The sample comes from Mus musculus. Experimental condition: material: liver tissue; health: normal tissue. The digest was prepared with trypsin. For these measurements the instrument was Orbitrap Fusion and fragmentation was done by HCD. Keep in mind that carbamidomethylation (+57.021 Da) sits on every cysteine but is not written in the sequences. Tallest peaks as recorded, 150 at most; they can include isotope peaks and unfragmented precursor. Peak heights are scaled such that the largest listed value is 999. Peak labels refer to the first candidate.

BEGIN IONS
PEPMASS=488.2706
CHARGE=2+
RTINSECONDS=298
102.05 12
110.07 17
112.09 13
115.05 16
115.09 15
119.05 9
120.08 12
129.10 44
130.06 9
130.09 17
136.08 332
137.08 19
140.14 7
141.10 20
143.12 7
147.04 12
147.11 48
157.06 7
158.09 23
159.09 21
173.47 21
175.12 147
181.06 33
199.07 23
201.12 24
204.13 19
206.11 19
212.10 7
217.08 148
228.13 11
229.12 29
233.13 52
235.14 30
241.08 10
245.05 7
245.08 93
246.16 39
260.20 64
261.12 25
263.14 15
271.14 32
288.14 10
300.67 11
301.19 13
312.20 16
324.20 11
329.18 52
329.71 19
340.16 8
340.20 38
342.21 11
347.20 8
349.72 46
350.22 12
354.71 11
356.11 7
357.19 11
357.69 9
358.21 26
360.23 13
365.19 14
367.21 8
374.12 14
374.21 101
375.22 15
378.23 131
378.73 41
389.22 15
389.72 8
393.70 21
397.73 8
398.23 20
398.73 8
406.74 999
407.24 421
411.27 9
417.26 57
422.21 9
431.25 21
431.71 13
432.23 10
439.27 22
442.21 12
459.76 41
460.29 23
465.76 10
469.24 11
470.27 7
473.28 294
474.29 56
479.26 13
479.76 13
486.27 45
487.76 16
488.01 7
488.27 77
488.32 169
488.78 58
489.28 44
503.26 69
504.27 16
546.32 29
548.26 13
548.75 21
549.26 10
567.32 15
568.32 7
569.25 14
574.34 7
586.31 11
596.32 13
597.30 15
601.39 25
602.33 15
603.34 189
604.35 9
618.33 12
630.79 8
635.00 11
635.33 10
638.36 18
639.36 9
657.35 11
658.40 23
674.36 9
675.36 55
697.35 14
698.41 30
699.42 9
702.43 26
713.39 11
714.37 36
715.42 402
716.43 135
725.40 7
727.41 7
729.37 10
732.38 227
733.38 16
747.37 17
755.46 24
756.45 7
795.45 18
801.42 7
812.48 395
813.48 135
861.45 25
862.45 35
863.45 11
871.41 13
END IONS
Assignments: R-NH3 immonium 112.09, Y immonium 136.08, Y immonium isotope 137.08, y1-NH3 158.09, y1 175.12, int(VQ) 228.13, a2 233.13, y2 246.16, b2 261.12, int(PK(gg)-CO) 312.20, int(PK(gg)) 340.20, int(K(gg)V) 342.21, y3-NH3 357.19, y5++ 358.21, y3 374.21, y3 isotope 375.22, y6-NH3++ 398.23, y6-NH3++ isotope 398.73, y6++ 406.74, y6++ isotope 407.24, int(PK(gg)V) 439.27, int(K(gg)VQ) 470.27, y4 473.28, y4 isotope 474.29, parent-H2O++ 479.26, parent-NH3++ 479.76, b3 503.26, b3 isotope 504.27, int(PK(gg)VQ) 567.32, a4 574.34, b4 602.33, int(PK(gg)VQA) 638.36, y5 715.42, y5 isotope 716.43, y6-NH3 795.45, b6 801.42, y6 812.48, y6 isotope 813.48
Peptide call: YPK(gg)VQAR
Certainty: very high, 99%
Not ruled out: none
Modifications: a diglycine remnant of ubiquitin on K3
Molecular formula: C43H70N14O12
Precursor error: -3.2 ppm
Taxon: Mus musculus
Measured neutral mass: 974.527 Da